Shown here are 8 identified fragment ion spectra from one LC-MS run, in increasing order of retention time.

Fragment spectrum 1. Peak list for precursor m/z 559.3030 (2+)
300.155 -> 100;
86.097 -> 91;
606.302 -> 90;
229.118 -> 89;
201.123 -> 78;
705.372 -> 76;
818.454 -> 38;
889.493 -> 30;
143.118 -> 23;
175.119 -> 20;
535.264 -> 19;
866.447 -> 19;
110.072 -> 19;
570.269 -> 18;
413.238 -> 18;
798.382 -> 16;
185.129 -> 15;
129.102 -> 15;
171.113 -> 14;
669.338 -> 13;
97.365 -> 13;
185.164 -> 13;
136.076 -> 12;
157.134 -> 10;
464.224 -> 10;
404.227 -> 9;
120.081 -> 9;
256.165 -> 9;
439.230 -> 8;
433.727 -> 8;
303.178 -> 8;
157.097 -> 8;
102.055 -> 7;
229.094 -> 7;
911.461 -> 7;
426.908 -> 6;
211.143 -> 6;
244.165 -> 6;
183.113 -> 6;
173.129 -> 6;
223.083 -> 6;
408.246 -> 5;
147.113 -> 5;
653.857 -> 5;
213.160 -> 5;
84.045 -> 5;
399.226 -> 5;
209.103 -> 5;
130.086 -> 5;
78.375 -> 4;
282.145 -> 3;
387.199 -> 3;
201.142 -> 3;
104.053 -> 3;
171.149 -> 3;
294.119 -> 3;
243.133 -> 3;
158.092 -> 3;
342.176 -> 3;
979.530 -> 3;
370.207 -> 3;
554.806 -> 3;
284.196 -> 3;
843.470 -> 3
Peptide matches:
#1 DLALVAMTGAR - very high
Peak annotations: 175.119 = y1 | 303.178 = y3 | 404.227 = y4 | 535.264 = y5 | 606.302 = y6 | 705.372 = y7 | 818.454 = y8 | 889.493 = y9 | 229.118 = b2 | 300.155 = b3 | 413.238 = b4 | 158.092 = y1-NH3 | 387.199 = y4-NH3 | 282.145 = b3-H2O | 201.123 = a2 | 143.118 = int. VA-CO | 157.134 = int. LA-CO | 171.113 = int. VA | 185.129 = int. LA | 185.164 = int. LV-CO | 213.160 = int. LV | 284.196 = int. ALV | 86.097 = L/I immonium | 104.053 = M immonium

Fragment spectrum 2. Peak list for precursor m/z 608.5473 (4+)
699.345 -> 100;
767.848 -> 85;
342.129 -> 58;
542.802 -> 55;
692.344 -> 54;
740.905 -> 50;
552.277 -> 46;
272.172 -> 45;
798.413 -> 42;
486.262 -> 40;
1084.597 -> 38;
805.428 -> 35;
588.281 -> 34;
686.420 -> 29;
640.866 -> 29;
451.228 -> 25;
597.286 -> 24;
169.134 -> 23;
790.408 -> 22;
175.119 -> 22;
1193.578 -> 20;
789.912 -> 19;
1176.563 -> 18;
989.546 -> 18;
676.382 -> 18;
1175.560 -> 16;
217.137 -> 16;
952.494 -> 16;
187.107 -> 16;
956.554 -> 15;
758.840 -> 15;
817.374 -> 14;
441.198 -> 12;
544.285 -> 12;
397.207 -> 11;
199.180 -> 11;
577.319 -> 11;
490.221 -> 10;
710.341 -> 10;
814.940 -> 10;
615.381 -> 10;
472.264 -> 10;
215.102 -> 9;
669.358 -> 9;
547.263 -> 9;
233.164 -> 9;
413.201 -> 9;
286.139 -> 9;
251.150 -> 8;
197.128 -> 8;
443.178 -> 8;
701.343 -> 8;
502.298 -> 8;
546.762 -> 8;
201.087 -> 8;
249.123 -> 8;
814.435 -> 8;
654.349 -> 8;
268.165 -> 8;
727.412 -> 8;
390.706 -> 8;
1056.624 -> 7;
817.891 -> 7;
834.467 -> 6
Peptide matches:
#1 DVAFHGGHGTLTPEDVVFTFER - very high
Peak annotations: 175.119 = y1 | 451.228 = y3 | 552.277 = y4 | 699.345 = y5 | 798.413 = y6 | 215.102 = b2 | 286.139 = b3 | 490.221 = b10 2+ | 546.762 = b11 2+ | 1193.578 = b12 | 597.286 = b12 2+ | 710.341 = b14 2+ | 767.848 = b15 2+ | 817.374 = b16 2+ | 390.706 = y6-H2O 2+ | 1175.560 = b12-H2O | 588.281 = b12-H2O 2+ | 758.840 = b15-H2O 2+ | 187.107 = a2 | 342.129 = int. PED | 441.198 = int. PEDV | 443.178 = int. TPED | 547.263 = b11 2+ isotope | 1176.563 = b12-H2O isotope
Likely also present: RGPAPQNLHIPVAEFLDDTTIK [z=4] - 577.319 = y5 | 692.344 = y6 | 805.428 = y7 | 952.494 = y8 | 1084.597 = b10

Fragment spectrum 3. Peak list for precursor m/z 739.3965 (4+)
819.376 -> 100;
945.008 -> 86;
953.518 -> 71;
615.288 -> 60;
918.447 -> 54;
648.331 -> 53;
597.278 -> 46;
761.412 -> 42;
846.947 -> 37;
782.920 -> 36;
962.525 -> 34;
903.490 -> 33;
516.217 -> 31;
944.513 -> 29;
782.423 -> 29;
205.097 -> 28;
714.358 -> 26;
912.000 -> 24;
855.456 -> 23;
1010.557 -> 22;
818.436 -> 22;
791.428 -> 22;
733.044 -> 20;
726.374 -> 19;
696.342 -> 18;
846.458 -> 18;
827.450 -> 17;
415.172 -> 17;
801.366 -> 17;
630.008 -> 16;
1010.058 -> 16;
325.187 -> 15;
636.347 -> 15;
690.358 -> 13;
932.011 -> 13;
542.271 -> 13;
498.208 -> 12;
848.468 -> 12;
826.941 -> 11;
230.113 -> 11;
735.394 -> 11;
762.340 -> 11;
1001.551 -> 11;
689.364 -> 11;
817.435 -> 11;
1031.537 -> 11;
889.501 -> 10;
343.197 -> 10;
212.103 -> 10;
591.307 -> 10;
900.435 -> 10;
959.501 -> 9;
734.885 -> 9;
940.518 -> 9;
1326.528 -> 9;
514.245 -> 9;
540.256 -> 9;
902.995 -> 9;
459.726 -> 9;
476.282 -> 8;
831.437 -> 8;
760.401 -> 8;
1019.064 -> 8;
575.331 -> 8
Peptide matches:
#1 QTIPHSLAQINQHLAGLTIVGGYHTVW - very high
Peak annotations: 205.097 = y1 | 542.271 = y4 | 819.376 = y7 | 918.447 = y8 | 459.726 = y8 2+ | 1031.537 = y9 | 230.113 = b2 | 343.197 = b3 | 848.468 = b8 | 734.885 = b13 2+ | 791.428 = b14 2+ | 826.941 = b15 2+ | 855.456 = b16 2+ | 912.000 = b17 2+ | 962.525 = b18 2+ | 1019.064 = b19 2+ | 801.366 = y7-H2O | 900.435 = y8-H2O | 212.103 = b2-H2O | 325.187 = b3-H2O | 760.401 = b7-NH3 | 831.437 = b8-NH3 | 959.501 = b9-NH3 | 726.374 = b13-NH3 2+ | 782.423 = b14-H2O 2+ | 782.920 = b14-NH3 2+ | 818.436 = b15-NH3 2+ | 846.458 = b16-H2O 2+ | 846.947 = b16-NH3 2+ | 902.995 = b17-H2O 2+ | 903.490 = b17-NH3 2+ | 953.518 = b18-H2O 2+ | 1010.058 = b19-H2O 2+ | 1010.557 = b19-NH3 2+ | 415.172 = int. GGYH | 827.450 = b15 2+ isotope

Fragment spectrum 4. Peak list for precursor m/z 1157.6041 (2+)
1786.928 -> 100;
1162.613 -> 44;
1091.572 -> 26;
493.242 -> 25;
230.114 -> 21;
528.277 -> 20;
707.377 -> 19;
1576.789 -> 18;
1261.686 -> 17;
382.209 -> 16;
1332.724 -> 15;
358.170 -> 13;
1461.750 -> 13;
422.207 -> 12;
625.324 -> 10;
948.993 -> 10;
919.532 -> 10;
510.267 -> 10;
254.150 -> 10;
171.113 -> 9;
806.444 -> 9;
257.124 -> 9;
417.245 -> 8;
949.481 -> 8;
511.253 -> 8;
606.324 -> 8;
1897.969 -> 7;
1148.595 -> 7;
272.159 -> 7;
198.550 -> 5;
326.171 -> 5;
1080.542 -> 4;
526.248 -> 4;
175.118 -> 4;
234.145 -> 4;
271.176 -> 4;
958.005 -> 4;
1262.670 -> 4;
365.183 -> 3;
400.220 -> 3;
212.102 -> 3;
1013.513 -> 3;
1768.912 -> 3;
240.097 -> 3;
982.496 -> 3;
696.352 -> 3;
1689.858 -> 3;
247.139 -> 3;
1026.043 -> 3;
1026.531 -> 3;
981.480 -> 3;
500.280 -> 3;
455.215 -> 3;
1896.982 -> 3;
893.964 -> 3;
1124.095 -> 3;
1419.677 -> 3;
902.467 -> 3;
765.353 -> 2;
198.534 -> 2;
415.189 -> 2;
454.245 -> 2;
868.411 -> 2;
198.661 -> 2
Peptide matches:
#1 GLTQQPIDEAVAGDIVTIAGMSK - very high
Peak annotations: 234.145 = y2 | 365.183 = y3 | 422.207 = y4 | 493.242 = y5 | 606.324 = y6 | 707.377 = y7 | 806.444 = y8 | 919.532 = y9 | 1091.572 = y11 | 1162.613 = y12 | 1261.686 = y13 | 1332.724 = y14 | 1461.750 = y15 | 1576.789 = y16 | 1689.858 = y17 | 1786.928 = y18 | 893.964 = y18 2+ | 958.005 = y19 2+ | 171.113 = b2 | 272.159 = b3 | 400.220 = b4 | 528.277 = b5 | 625.324 = b6 | 982.496 = b9 | 1768.912 = y18-H2O | 1896.982 = y19-H2O | 1897.969 = y19-NH3 | 948.993 = y19-H2O 2+ | 949.481 = y19-NH3 2+ | 1013.513 = y20-NH3 2+ | 254.150 = b3-H2O | 382.209 = b4-H2O | 510.267 = b5-H2O | 511.253 = b5-NH3 | 500.280 = a5 | 1148.595 = precursor-H2O 2+ | 212.102 = int. TQ-H2O | 230.114 = int. TQ | 257.124 = int. QQ | 326.171 = int. PID | 358.170 = int. TQQ | 455.215 = int. PIDE | 526.248 = int. PIDEA

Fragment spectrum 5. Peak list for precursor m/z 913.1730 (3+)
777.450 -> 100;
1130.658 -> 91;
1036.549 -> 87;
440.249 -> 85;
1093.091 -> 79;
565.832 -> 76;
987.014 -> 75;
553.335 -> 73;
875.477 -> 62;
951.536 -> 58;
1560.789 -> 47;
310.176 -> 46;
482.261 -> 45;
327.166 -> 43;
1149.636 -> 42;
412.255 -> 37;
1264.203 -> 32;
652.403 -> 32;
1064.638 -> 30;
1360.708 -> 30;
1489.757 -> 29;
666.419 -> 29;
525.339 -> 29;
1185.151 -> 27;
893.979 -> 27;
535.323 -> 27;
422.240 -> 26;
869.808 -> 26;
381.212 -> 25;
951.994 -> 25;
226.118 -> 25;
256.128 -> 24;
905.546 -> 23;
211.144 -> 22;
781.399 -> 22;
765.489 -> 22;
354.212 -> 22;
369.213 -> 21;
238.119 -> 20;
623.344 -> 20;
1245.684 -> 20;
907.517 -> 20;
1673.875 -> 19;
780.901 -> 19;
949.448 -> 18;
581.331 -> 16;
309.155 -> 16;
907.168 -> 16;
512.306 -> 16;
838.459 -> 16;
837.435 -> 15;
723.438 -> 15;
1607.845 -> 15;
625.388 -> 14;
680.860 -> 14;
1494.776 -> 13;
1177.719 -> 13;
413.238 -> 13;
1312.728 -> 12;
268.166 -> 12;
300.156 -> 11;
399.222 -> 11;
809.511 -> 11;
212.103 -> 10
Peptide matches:
#1 LPGTALLVADLLAEDDPQKPVVTAYK - very high
Peak annotations: 310.176 = y2 | 381.212 = y3 | 482.261 = y4 | 581.331 = y5 | 777.450 = y7 | 905.546 = y8 | 1130.658 = y10 | 565.832 = y10 2+ | 1245.684 = y11 | 623.344 = y11 2+ | 1360.708 = y12 | 680.860 = y12 2+ | 1489.757 = y13 | 1560.789 = y14 | 780.901 = y14 2+ | 1673.875 = y15 | 837.435 = y15 2+ | 893.979 = y16 2+ | 987.014 = y18 2+ | 1036.549 = y19 2+ | 1093.091 = y20 2+ | 1149.636 = y21 2+ | 1185.151 = y22 2+ | 875.477 = y25 3+ | 211.144 = b2 | 268.166 = b3 | 369.213 = b4 | 440.249 = b5 | 553.335 = b6 | 666.419 = b7 | 765.489 = b8 | 1064.638 = b11 | 1177.719 = b12 | 1607.845 = b16 | 422.240 = b5-H2O | 535.323 = b6-H2O | 412.255 = a5 | 525.339 = a6 | 907.168 = precursor-H2O 3+ | 226.118 = int. PQ | 238.119 = int. PGT-H2O | 256.128 = int. PGT | 300.156 = int. ADL | 327.166 = int. PGTA | 354.212 = int. PQK | 399.222 = int. LVAD | 413.238 = int. ADLL | 781.399 = y14 2+ isotope

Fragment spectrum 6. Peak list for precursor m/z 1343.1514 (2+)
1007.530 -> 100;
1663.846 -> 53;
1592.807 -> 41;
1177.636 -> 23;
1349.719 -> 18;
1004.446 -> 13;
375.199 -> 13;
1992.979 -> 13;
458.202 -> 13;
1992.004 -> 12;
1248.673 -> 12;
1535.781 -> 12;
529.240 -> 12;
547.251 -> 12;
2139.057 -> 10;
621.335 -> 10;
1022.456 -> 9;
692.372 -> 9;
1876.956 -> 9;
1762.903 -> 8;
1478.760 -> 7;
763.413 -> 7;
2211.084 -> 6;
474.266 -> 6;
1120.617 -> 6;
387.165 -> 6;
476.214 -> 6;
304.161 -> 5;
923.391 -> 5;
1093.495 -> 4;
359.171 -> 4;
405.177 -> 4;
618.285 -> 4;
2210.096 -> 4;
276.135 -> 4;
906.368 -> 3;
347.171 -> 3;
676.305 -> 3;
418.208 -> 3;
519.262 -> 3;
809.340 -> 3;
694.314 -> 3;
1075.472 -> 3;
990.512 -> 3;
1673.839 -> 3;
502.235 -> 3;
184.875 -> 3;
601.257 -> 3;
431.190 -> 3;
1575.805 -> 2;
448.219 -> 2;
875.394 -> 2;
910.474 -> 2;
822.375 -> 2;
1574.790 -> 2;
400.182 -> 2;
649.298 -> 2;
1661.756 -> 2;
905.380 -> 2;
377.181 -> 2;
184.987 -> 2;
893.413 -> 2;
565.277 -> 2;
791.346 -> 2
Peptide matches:
#1 EAGFAAFDNVAGGETAGIPFAAFVAER - very high
Peak annotations: 304.161 = y2 | 375.199 = y3 | 474.266 = y4 | 621.335 = y5 | 692.372 = y6 | 763.413 = y7 | 910.474 = y8 | 1007.530 = y9 | 1120.617 = y10 | 1177.636 = y11 | 1248.673 = y12 | 1349.719 = y13 | 1478.760 = y14 | 1535.781 = y15 | 1592.807 = y16 | 1663.846 = y17 | 1762.903 = y18 | 1876.956 = y19 | 2139.057 = y21 | 2210.096 = y22 | 405.177 = b4 | 476.214 = b5 | 547.251 = b6 | 694.314 = b7 | 809.340 = b8 | 923.391 = b9 | 1022.456 = b10 | 1093.495 = b11 | 990.512 = y9-NH3 | 1574.790 = y16-H2O | 387.165 = b4-H2O | 458.202 = b5-H2O | 529.240 = b6-H2O | 676.305 = b7-H2O | 905.380 = b9-H2O | 906.368 = b9-NH3 | 1004.446 = b10-H2O | 1075.472 = b11-H2O | 1661.756 = b18-NH3 | 377.181 = a4 | 448.219 = a5 | 276.135 = int. AGF | 347.171 = int. AGFA | 400.182 = int. DNVA | 1575.805 = y16-H2O isotope | 2211.084 = y22 isotope

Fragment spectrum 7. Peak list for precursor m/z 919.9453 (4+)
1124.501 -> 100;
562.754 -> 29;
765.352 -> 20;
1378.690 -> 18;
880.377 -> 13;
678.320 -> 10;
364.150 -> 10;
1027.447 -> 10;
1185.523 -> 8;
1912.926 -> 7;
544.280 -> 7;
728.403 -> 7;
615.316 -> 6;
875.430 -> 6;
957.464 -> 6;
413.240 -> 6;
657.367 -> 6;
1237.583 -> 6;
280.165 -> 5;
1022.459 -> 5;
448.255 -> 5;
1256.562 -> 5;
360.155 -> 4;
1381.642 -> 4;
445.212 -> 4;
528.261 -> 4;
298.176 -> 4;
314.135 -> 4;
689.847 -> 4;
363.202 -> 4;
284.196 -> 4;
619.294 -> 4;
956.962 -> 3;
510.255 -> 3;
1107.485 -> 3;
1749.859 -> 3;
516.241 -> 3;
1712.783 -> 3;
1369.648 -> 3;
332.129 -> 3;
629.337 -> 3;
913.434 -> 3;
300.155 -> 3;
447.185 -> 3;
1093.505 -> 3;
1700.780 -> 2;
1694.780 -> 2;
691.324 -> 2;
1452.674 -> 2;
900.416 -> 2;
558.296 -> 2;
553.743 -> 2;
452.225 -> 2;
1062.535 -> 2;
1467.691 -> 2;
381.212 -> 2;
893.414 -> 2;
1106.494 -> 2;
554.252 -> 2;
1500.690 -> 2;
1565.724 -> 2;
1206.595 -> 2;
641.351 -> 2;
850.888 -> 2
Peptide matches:
#1 IVAEMLAPDVIEHAMEYPVTTEIPFDSPEYNR - very high
Peak annotations: 452.225 = y3 | 678.320 = y5 | 765.352 = y6 | 880.377 = y7 | 1027.447 = y8 | 1124.501 = y9 | 562.754 = y9 2+ | 1237.583 = y10 | 619.294 = y10 2+ | 284.196 = b3 | 413.240 = b4 | 544.280 = b5 | 657.367 = b6 | 728.403 = b7 | 1749.859 = b16 | 875.430 = b16 2+ | 1912.926 = b17 | 956.962 = b17 2+ | 1106.494 = y9-H2O | 553.743 = y9-H2O 2+ | 280.165 = int. PVT-H2O | 298.176 = int. PVT | 300.155 = int. VAE | 314.135 = int. SPE | 332.129 = int. AEM | 360.155 = int. PFD | 445.212 = int. AEML | 447.185 = int. PFDS | 641.351 = int. PVTTEI | 957.464 = b17 2+ isotope

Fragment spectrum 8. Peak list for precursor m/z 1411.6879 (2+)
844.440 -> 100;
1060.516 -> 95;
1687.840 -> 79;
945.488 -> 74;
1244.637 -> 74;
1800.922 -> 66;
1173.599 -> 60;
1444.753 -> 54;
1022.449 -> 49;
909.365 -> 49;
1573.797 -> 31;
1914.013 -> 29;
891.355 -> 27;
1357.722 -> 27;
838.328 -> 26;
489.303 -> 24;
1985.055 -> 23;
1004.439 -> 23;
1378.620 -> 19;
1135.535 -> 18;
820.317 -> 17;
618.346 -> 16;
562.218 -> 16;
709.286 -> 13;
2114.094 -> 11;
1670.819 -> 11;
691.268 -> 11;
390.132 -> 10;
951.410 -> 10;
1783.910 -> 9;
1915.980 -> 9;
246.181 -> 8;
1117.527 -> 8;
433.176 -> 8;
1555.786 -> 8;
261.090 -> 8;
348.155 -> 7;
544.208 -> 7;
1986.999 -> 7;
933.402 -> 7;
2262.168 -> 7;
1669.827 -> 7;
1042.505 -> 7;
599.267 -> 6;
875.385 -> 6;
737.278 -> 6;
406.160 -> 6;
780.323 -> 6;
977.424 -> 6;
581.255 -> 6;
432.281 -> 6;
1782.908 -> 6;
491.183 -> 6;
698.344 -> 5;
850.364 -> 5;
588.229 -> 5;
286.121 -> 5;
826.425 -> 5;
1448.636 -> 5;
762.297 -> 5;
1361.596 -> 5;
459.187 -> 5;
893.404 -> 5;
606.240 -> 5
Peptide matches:
#1 ATMEEFEALLNESLAIDTPEEGSVVK - very high
Peak annotations: 246.181 = y2 | 432.281 = y4 | 489.303 = y5 | 618.346 = y6 | 844.440 = y8 | 945.488 = y9 | 1060.516 = y10 | 1173.599 = y11 | 1244.637 = y12 | 1357.722 = y13 | 1444.753 = y14 | 1573.797 = y15 | 1687.840 = y16 | 1800.922 = y17 | 1914.013 = y18 | 1985.055 = y19 | 2114.094 = y20 | 433.176 = b4 | 562.218 = b5 | 709.286 = b6 | 838.328 = b7 | 909.365 = b8 | 1022.449 = b9 | 1135.535 = b10 | 1378.620 = b12 | 826.425 = y8-H2O | 1042.505 = y10-H2O | 1555.786 = y15-H2O | 1669.827 = y16-H2O | 1670.819 = y16-NH3 | 1782.908 = y17-H2O | 1783.910 = y17-NH3 | 286.121 = b3-H2O | 544.208 = b5-H2O | 820.317 = b7-H2O | 891.355 = b8-H2O | 1004.439 = b9-H2O | 1117.527 = b10-H2O | 1361.596 = b12-NH3 | 1448.636 = b13-NH3 | 261.090 = int. ME | 348.155 = int. FEA | 390.132 = int. MEE | 406.160 = int. EEF | 491.183 = int. TMEE | 599.267 = int. PEEGSV

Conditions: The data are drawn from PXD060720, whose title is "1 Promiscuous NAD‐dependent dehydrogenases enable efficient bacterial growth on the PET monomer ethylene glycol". The analysed material came from Paracoccus denitrificans SD1. Recorded for this sample: material: cells. The proteins underwent trypsin digestion. Fragment spectra were generated by HCD and measured on Orbitrap Exploris 480.